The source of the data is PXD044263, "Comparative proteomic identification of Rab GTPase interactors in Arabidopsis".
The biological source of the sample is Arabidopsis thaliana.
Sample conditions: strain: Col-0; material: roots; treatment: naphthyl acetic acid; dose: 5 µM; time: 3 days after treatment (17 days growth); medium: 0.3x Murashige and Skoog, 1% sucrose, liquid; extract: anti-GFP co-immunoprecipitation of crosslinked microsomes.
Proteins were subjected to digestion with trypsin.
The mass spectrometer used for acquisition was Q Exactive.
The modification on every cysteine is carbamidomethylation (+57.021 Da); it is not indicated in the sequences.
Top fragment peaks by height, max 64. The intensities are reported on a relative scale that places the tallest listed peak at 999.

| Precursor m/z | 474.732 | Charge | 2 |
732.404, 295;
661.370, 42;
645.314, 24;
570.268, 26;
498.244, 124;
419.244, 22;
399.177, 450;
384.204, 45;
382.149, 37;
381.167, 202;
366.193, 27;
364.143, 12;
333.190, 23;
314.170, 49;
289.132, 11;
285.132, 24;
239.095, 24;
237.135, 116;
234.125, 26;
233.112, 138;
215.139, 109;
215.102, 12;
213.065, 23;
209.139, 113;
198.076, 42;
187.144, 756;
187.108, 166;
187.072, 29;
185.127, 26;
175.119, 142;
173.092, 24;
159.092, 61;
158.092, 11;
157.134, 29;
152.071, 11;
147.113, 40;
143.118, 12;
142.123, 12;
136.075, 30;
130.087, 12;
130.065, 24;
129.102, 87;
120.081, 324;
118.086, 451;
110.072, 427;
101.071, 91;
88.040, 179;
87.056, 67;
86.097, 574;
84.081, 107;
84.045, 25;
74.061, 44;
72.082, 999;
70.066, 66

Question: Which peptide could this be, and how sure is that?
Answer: NFHVFADV, fairly confident, 95%

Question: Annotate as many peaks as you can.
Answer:
72.08,immonium V
87.06,a1
88.04,immonium D
110.07,immonium H
118.09,y1
120.08,immonium F
187.07,internal-AD
209.14,internal-HV-CO
215.10,y2-H2O
233.11,y2
234.13,a2
237.14,internal-HV
285.13,internal-FH
381.17,b3-H2O
382.15,b3-NH3
384.20,internal-FHV
399.18,b3
498.24,b4
645.31,b5

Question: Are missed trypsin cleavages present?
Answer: Zero missed sites.

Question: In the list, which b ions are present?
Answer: b3, b4 and b5.

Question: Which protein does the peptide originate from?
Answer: Proline transporter 2 (PROT2, P92962), residues 432 to 439; it is shared, with other genes numbering 1.